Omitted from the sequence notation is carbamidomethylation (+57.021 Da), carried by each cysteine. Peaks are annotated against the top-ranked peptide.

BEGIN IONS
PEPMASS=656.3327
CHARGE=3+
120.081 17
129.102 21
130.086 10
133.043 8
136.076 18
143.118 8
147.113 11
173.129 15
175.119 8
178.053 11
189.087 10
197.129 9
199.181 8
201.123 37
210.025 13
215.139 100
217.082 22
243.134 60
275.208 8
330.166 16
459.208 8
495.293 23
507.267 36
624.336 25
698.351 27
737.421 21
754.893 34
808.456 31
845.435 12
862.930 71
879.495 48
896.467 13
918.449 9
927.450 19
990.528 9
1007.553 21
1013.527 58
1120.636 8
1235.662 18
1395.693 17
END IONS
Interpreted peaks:
129.102	y1-18
130.086	y1-17
133.043	immonium C(cam)
136.076	immonium Y
147.113	y1
189.087	int(ES-28)
215.139	a2
217.082	int(ES)
243.134	b2
275.208	y2
330.166	b3
459.208	b4
495.293	y4
624.336	y5
698.351	y12(2+)
737.421	y6
754.893	y13(2+)
808.456	y7
862.930	y15(2+)
879.495	y8
918.449	y16-18(2+)
927.450	y16(2+)
990.528	y9-17
1007.553	y9
1120.636	y10
1235.662	y11
1395.693	y12
Proposed peptides:
- LESELCS[Formyl]LQAALEGYKK (90%)
Molecular formula: C85H139N21O30S | Calculated monoisotopic mass: 1965.9717 Da | Error: +2.3 ppm | Intensity explained: 73% | Backbone bonds with an ion: 15 of 16 | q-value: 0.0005 | Protein match: Keratin, type II cuticular Hb2 (KRT82, Q9NSB4) | Position in protein: 190-206 | Species: Homo sapiens | Observed mass: 1965.976 Da

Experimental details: Sample organism: Homo sapiens. Experimental condition: material: laser-microdissected glomeruli from FFPE kidney allograft biopsy. Digestion enzyme: trypsin. The instrument in this experiment was Orbitrap Fusion Lumos.